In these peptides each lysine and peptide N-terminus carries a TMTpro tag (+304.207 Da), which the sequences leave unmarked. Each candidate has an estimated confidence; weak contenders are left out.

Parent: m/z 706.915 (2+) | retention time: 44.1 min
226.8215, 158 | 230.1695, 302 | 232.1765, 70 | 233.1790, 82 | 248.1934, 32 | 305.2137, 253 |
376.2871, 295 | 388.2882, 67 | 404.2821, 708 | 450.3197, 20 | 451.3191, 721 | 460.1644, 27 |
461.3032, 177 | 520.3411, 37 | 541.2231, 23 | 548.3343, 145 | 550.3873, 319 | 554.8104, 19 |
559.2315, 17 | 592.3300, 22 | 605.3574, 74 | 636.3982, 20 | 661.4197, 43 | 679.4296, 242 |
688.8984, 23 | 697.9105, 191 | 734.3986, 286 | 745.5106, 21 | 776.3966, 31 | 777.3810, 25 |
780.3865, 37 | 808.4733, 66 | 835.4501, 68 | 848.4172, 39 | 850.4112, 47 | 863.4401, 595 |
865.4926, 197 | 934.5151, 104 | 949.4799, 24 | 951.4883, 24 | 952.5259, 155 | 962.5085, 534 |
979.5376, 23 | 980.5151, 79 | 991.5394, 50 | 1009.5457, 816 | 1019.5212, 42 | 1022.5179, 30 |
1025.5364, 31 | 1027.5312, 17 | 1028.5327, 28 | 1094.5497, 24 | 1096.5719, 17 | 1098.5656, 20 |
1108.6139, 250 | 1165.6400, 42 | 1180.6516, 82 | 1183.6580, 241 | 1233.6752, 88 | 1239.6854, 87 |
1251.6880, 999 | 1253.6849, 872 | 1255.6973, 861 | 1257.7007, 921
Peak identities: whole tag 305.2137; a1 376.2871; b1 404.2821; y1 451.3191; b2 461.3032; a3 520.3411; b3 548.3343; y2 550.3873; b4 605.3574; y3-H2O 661.4197; y3 679.4296; p-H2O^2 697.9105; b5 734.3986; y4 808.4733; a6 835.4501; b6 863.4401; y5 865.4926; y6-H2O 934.5151; y6 952.5259; b7 962.5085; y7-H2O 991.5394; y7 1009.5457
Putative IDs:
  VGSGEEVK | firm, 99%
Modifications: only the fixed ones | Monoisotopic mass: 1411.8168 Da | Matched intensity: 51% | From protein: Putative glutamate--cysteine ligase (gshA, Q6MH05) | Stretches of unproven order: none

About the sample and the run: In terms of species, the sample is from Bdellovibrio bacteriovorus HD100. Recorded for this sample: strain: HD100 and K-12 MG1655; material: cell pellet; genotype: wild type; medium: Ca/HEPES buffer. Digestion of the proteins employed trypsin. These spectra were measured on Orbitrap Fusion Lumos.